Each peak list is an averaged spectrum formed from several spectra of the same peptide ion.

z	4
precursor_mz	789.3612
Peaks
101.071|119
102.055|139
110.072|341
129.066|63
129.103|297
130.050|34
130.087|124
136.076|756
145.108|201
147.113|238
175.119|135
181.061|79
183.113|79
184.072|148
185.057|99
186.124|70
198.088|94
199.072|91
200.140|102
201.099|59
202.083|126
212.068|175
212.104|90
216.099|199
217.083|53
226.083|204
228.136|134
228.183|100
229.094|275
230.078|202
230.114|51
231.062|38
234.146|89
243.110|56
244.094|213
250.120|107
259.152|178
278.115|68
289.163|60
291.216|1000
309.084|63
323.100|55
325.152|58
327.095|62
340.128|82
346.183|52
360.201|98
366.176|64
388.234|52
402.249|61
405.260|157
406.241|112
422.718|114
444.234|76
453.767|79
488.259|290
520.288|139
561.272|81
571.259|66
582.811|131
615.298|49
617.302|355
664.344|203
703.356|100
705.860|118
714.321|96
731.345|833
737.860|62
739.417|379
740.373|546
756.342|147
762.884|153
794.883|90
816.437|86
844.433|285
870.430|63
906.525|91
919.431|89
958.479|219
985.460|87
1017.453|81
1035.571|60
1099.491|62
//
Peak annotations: 101.071 (imm(Q)), 102.055 (imm(E)), 136.076 (imm(Y)), 145.108 (tag ion), 198.088 (internal NT-H2O), 200.140 (internal NL-CO), 202.083 (internal DN-CO), 212.104 (internal TQ-H2O), 216.099 (internal NT), 226.083 (internal EN-H2O), 228.136 (internal NL), 230.078 (internal DN), 230.114 (internal TQ), 231.062 (internal DD), 244.094 (internal EN), 250.120 (internal NY-CO), 259.152 (b(1)), 278.115 (internal NY), 291.216 (y(1)), 360.201 (b(2)), 388.234 (y(2)-H2O), 406.241 (y(2)), 453.767 (y(5)(2+)), 488.259 (b(3)), 520.288 (y(3)), 582.811 (y(7)(2+)), 617.302 (b(4)), 664.344 (y(8)(2+)), 703.356 (a(5)), 705.860 (y(9)-CH4SO(2+)), 714.321 (b(5)-NH3), 731.345 (b(5)), 737.860 (y(9)(2+)), 762.884 (y(10)-CH4SO(2+)), 794.883 (y(10)(2+)), 816.437 (a(6)), 844.433 (b(6)), 906.525 (y(5)), 958.479 (b(7)), 985.460 (y(14)-CH4SO(2+)), 1017.453 (y(14)(2+)), 1035.571 (y(6))
First choice: [iTRAQ4plex]-NTQENLNYDDNTNM[Oxidation]YEENK[iTRAQ4plex]NDK[iTRAQ4plex] 99%
Calculated monoisotopic mass: 3153.4158 Da | Share of listed intensity explained: 61% | Bonds covered: 17 of 21 | Residues whose order the peaks leave open: D9-T12, N18-K19

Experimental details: Sample: Plasmodium falciparum. How were the ions fragmented? By HCD.